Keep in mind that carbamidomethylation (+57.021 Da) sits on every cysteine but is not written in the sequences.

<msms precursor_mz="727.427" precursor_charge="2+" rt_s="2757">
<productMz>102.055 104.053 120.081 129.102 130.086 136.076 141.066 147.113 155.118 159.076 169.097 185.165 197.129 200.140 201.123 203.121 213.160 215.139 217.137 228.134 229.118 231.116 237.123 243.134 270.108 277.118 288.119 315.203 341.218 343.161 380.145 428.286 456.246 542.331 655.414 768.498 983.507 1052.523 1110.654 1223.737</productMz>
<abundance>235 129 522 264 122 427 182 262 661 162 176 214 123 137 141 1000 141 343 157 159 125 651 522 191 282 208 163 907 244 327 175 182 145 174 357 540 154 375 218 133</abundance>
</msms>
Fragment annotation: 147.113 y1 | 315.203 y3 | 428.286 y4 | 542.331 y5 | 655.414 y6 | 768.498 y7 | 1110.654 y10 | 1223.737 y11 | 231.116 b2 | 129.102 y1-H2O | 130.086 y1-NH3 | 200.140 y2-H2O | 201.123 y2-NH3 | 203.121 a2 | 169.097 internal PA | 228.134 internal NI | 229.118 internal ID | 341.218 internal NII | 343.161 internal IDN | 456.246 internal IDNI | 104.053 imm. M
Best candidate: VMIDNIILNLPAK
Chance of being right: 0.99
Modified residues: none
Theoretical neutral mass: 1452.8374 Da
Intensity explained: 55%
Bonds covered: 8 of 12
Protein match: DUF177 domain-containing protein (Cthe_1027, A3DE80)
Observed mass: 1452.839 Da

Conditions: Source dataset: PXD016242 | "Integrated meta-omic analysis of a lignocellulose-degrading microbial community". Digestion of the proteins employed trypsin. Run on Q Exactive, fragmented with HCD.